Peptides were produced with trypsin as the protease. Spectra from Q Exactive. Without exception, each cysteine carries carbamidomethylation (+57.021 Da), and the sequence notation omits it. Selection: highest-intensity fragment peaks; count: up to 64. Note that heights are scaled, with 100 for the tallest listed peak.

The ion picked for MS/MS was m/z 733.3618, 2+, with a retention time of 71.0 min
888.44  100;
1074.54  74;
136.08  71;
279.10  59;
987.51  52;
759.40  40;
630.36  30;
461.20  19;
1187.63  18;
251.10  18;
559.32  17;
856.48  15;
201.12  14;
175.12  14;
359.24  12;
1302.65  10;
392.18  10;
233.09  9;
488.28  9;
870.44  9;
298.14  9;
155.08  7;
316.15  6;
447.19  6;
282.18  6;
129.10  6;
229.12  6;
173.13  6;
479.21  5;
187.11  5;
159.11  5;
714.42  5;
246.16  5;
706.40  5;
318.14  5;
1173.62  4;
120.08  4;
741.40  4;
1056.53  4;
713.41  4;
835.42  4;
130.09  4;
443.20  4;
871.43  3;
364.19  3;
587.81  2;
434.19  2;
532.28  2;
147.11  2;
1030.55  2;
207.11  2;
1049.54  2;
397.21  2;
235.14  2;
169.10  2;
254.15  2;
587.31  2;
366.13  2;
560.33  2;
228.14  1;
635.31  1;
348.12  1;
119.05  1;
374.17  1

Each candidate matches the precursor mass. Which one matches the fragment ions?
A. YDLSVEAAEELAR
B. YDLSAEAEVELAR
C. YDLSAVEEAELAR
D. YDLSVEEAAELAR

The answer is YDLSVEEAAELAR, option D.

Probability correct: 0.99
Matched peaks:
* 136.08 = Imm-Y
* 159.11 = int(SV-CO)
* 169.10 = int(SV-H2O)
* 173.13 = int(LS-CO)
* 175.12 = y1+
* 187.11 = int(SV)
* 201.12 = int(LS)
* 229.12 = int(DL)
* 246.16 = y2+
* 251.10 = a2+
* 279.10 = b2+
* 298.14 = int(DLS-H2O)
* 316.15 = int(DLS)
* 359.24 = y3+
* 364.19 = a3+
* 374.17 = b3-H2O+
* 392.18 = b3+
* 461.20 = b4-H2O+
* 479.21 = b4+
* 488.28 = y4+
* 559.32 = y5+
* 630.36 = y6+
* 741.40 = y7-H2O+
* 759.40 = y7+
* 870.44 = y8-H2O+
* 888.44 = y8+
* 987.51 = y9+
* 1056.53 = y10-H2O+
* 1074.54 = y10+
* 1187.63 = y11+
* 1302.65 = y12+